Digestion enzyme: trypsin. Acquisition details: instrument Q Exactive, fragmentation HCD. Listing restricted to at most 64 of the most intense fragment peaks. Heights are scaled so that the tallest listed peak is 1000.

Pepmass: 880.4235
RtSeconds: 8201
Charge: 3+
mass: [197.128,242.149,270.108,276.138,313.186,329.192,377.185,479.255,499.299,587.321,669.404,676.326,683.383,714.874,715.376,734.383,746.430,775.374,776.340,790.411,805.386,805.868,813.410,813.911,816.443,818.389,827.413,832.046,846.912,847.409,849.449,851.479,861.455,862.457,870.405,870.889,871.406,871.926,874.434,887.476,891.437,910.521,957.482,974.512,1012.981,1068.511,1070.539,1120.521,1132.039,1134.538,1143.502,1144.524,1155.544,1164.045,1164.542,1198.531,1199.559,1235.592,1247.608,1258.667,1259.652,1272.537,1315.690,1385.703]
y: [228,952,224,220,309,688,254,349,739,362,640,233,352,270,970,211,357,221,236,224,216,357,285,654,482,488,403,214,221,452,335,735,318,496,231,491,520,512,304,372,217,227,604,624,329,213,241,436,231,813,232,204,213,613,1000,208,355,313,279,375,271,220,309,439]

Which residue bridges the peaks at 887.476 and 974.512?
The interval measures 87.036 and matches serine (S), residue mass 87.032.

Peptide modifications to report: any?
Yes, it is modified: carbamidomethylation on C15 and oxidation on M18.

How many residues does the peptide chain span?
It contains 25 residues.

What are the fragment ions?
242.15 = b3, 313.19 = b4, 329.19 = y3, 499.30 = y5, 669.40 = y7, 816.44 = y8, 887.48 = y9, 891.44 = y16^2, 957.48 = y10-NH3, 974.51 = y10, 1012.98 = y18^2, 1070.54 = y11-CH4SO, 1120.52 = y20^2, 1132.04 = y21-CH4SO^2, 1134.54 = y11, 1164.05 = y21^2, 1164.54 = y21^2 iso1, 1199.56 = y22^2

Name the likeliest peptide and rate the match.
1) GLAASSQNEYKENLC(cam)SAM(ox)GIGIGPR (confidence 0.99)

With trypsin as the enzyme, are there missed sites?
1 missed, following K11.

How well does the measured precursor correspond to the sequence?
The theoretical m/z is 880.4233, which gives an error of +0.3 ppm.

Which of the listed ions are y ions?
y3, y5, y7, y8, y9, y10, y11, y16, y18, y20, y21 and y22.